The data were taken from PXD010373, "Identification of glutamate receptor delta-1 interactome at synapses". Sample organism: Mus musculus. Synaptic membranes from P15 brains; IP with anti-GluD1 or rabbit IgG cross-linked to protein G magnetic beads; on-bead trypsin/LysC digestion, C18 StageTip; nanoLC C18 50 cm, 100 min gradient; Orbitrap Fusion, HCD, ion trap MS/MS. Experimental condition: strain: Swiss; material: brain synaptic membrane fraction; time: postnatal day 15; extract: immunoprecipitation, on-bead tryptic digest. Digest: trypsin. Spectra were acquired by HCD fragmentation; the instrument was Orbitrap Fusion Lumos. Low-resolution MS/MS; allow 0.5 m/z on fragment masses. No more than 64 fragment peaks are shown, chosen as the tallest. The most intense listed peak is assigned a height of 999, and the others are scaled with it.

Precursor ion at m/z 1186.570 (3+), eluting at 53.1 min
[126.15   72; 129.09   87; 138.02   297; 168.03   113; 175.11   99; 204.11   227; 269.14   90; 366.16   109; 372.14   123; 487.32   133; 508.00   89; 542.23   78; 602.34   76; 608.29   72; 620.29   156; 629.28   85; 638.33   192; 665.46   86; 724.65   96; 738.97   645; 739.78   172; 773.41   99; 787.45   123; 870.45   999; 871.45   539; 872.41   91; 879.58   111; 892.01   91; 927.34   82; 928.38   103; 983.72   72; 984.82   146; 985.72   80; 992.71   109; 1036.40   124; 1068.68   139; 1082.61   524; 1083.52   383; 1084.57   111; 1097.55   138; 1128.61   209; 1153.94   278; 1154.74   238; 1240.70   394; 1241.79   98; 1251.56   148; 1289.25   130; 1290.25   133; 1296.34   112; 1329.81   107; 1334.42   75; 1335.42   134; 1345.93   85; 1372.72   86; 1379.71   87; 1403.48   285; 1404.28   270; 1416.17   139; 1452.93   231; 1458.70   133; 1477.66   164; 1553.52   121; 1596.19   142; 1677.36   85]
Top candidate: NGPSPTTPQTPGPQKESPLS[+79.9663]PPTVPDPGGATPGSAR (prob. 50%); or NGPSPTTPQTPGPQKES[+79.9663]PLSPPTVPDPGGATPGSAR (prob. 30%)
Fragment ions (top candidate): 175.11 y1 | 487.32 y5 | 773.41 y9 | 870.45 y10 | 1082.61 y12 | 542.23 y12^2 | 1379.71 y15 | 738.97 y16^2 | 927.34 y19^2 | 1240.70 y25^2 | 1289.25 y26^2 | 1553.52 y31^2 | 269.14 b3 | 372.14 y4-H2O | 1458.70 y16-H2O | 638.33 b7-NH3 | 992.71 b20-H3PO4^2 | 1372.72 b28-H3PO4^2 | 1403.48 y29-H3PO4^2 or y28^2 | 1153.94 p-H3PO4^3 | 871.45 y10+i | 1083.52 y12+i